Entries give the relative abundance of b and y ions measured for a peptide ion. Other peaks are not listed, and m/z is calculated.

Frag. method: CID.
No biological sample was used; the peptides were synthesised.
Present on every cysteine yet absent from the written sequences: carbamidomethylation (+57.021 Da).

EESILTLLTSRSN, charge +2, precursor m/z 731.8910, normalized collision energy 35
220.093|62 [y2]
259.092|31 [b2]
346.124|78 [b3]
376.194|312 [y3]
395.725|16 [y7++]
446.248|172 [y8++]
459.209|140 [b4]
463.226|687 [y4]
502.790|47 [y9++]
559.332|109 [y10++]
564.274|999 [y5]
572.293|203 [b5]
602.848|140 [y11++]
622.348|734 [b11++]
665.864|921 [b12++]
667.370|375 [y12++]
673.340|390 [b6]
677.358|874 [y6]
786.424|265 [b7]
790.442|406 [y7]
891.489|656 [y8]
899.508|375 [b8]
1000.556|250 [b9]
1004.573|421 [y9]
1087.588|125 [b10]
1117.658|78 [y10]
1204.690|125 [y11]
1243.689|593 [b11]
1330.721|31 [b12]

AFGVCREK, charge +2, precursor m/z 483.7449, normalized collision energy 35
147.113|50 [y1]
219.113|180 [b2]
276.155|210 [y2]
296.647|40 [y4++]
346.181|70 [y5++]
375.203|999 [b4]
410.692|30 [b7++]
432.257|80 [y3]
448.226|480 [y7++]
535.233|10 [b5]
592.287|529 [y4]
691.356|160 [y5]
748.377|739 [y6]
820.377|150 [b7]

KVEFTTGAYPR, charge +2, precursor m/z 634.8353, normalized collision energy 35
228.171|50 [b2]
272.172|90 [y2]
357.213|60 [b3]
435.235|120 [y3]
456.732|140 [y8++]
504.282|100 [b4]
506.272|60 [y4]
521.254|10 [y9++]
563.294|260 [y5]
570.788|50 [y10++]
605.329|70 [b5]
664.341|280 [y6]
706.377|70 [b6]
763.398|20 [b7]
765.389|410 [y7]
834.436|70 [b8]
912.457|569 [y8]
997.499|140 [b9]
1041.500|999 [y9]
1094.552|10 [b10]
1140.568|549 [y10]